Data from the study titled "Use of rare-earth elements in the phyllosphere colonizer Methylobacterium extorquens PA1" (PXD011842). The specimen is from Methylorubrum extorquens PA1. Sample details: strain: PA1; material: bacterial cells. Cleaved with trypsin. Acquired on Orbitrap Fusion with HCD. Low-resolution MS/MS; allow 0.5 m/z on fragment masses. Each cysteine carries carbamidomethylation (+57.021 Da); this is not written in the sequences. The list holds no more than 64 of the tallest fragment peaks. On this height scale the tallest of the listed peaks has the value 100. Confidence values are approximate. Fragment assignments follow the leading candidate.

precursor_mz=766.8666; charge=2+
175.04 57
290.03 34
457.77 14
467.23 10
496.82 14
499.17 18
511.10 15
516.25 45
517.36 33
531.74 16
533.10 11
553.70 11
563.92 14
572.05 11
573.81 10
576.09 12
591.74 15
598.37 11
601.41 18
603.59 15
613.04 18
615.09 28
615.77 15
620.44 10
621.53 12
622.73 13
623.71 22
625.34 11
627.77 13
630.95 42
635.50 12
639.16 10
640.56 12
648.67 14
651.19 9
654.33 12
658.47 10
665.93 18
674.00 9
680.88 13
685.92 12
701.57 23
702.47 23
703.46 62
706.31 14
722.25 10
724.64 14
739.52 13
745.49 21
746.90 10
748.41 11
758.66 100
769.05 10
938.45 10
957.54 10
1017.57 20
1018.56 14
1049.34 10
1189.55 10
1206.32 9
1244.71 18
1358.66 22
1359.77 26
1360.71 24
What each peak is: y1 175.04; y2 290.03; y4 516.25; y5 615.09; y8 938.45; b3 467.23; b8 1017.57; b11 1358.66; y4-NH3 499.17; y5-NH3 598.37; y6-H2O 654.33; b5-H2O 706.31; b8 iso1 1018.56
Top candidate: FYRQEHGVPEDR (99%)
Theoretical neutral mass: 1531.7168 Da; Precursor mass error: +1.2 ppm; Share of listed intensity explained: 25%; Cleavages seen: 6 of 11